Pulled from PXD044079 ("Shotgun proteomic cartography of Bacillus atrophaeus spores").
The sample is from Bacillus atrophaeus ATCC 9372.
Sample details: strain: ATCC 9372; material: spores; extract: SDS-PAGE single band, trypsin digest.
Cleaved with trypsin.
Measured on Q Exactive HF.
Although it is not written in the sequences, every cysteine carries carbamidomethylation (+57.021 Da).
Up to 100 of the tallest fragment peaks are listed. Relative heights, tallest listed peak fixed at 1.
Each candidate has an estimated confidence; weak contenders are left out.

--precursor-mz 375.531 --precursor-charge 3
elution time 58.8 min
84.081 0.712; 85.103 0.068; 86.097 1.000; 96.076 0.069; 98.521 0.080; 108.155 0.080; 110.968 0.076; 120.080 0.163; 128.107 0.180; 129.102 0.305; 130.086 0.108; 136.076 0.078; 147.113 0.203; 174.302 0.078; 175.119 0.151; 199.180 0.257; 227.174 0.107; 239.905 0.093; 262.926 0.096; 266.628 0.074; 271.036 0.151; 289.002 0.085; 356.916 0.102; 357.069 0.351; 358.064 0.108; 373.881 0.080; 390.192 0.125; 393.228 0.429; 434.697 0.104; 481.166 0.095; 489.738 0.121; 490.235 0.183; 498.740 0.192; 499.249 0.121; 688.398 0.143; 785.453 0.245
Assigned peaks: 147.113 y1 +K, 390.192 y3 +DQ, 498.740 y9 2+, 489.738 b9 2+, 129.102 y1-H2O, 130.086 y1-NH3, 490.235 y9-NH3 2+, 84.081 immonium K-NH3, 120.080 immonium F
Peptide matches:
* KAFAM[Oxidation]AVDQK (0.90)
Chemical formula: C49H81N13O15S
Calculated mass: 1123.5696 Da
Intensity explained: 32%
Cleavages seen: 3 of 9
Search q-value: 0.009
Species: Bacillus atrophaeus
Order taken from the database: A2-V7, D8-Q9